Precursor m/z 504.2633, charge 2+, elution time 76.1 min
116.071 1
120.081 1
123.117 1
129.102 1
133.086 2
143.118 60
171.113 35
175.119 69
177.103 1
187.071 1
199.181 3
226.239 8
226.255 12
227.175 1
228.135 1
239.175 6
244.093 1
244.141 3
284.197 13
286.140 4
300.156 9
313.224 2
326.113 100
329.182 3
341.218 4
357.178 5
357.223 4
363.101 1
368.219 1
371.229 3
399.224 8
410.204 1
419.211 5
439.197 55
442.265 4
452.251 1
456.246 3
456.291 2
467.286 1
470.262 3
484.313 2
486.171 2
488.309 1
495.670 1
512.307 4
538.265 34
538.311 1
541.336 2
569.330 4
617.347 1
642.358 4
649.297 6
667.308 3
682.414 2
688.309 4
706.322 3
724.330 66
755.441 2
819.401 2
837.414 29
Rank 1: GLIGEVIC(triox)R - 0.90
Mods: trioxidation on C8 | Molecular formula: C41H74N12O15S | Monoisotopic mass: 1006.5117 Da | Precursor error: +0.3 ppm | Matched intensity: 86% | Bonds covered: 7 of 8 | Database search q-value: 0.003 | Source protein: Nucleoside diphosphate kinase 1 (NDK1, P39207) | Measured neutral mass: 1006.512 Da
Peak identities: [(143.118, "a2+"), (171.113, "b2+"), (175.119, "y1+"), (187.071, "internal GE"), (199.181, "internal LI-CO"), (227.175, "internal LI"), (284.197, "b3+"), (286.140, "internal GEV"), (300.156, "internal IGE"), (313.224, "a4+"), (326.113, "y2+"), (341.218, "b4+"), (399.224, "internal IGEV"), (410.204, "y7-H2O++"), (419.211, "y7++"), (439.197, "y3+"), (442.265, "a5+"), (452.251, "b5-H2O+"), (470.262, "b5+"), (538.265, "y4+"), (541.336, "a6+"), (569.330, "b6+"), (649.297, "y5-H2O+"), (667.308, "y5+"), (682.414, "b7+"), (706.322, "y6-H2O+"), (724.330, "y6+"), (819.401, "y7-H2O+"), (837.414, "y7+")]

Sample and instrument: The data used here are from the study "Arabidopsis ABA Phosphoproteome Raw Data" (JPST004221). organism=Arabidopsis thaliana. Recorded for this sample: strain: Col-0; genotype: wild type; material: root; treatment: abscisic acid (ABA); dose: 50 µM; time: 0 min; extract: phosphopeptide enrichment (HAMMOC). The proteins were cleaved with trypsin. The instrument was Q Exactive, and the fragmentation method was HCD.